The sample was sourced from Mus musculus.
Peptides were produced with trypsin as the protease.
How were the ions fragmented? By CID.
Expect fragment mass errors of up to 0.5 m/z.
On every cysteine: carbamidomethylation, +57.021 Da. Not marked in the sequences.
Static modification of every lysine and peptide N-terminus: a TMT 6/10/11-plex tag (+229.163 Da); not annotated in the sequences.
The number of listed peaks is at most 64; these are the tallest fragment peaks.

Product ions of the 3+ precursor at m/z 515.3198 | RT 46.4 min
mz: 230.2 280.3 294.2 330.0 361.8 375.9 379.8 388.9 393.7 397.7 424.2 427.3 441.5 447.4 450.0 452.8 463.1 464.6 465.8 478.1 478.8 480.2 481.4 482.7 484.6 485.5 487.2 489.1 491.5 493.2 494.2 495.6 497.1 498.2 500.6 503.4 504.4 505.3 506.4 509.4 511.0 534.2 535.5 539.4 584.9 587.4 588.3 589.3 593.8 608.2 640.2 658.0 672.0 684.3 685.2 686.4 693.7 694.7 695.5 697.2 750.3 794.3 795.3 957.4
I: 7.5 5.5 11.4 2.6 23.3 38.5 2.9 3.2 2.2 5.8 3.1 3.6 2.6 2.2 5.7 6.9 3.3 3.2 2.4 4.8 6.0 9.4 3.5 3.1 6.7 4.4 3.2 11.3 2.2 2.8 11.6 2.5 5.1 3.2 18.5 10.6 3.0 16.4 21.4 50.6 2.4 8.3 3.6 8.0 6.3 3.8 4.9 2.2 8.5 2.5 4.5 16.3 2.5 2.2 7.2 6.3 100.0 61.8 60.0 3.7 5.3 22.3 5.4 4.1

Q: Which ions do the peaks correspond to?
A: 294.2 b1++; 375.9 y1+ or b2++; 397.7 y5++; 452.8 b4++; 494.2 b5-H2O++; 503.4 b5++; 509.4 p-H2O+++; 587.4 b1+; 640.2 y3+; 697.2 y4+; 750.3 b2+; 794.3 y5+; 795.3 y5+ iso1; 957.4 y6+

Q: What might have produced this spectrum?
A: KYPGTYK (prob. 99%)

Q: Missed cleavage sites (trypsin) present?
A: Yes, 1; the enzyme did not cut after K1.

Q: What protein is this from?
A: Mitogen-activated protein kinase kinase kinase 13 (Map3k13, Q1HKZ5), residues 509 to 515.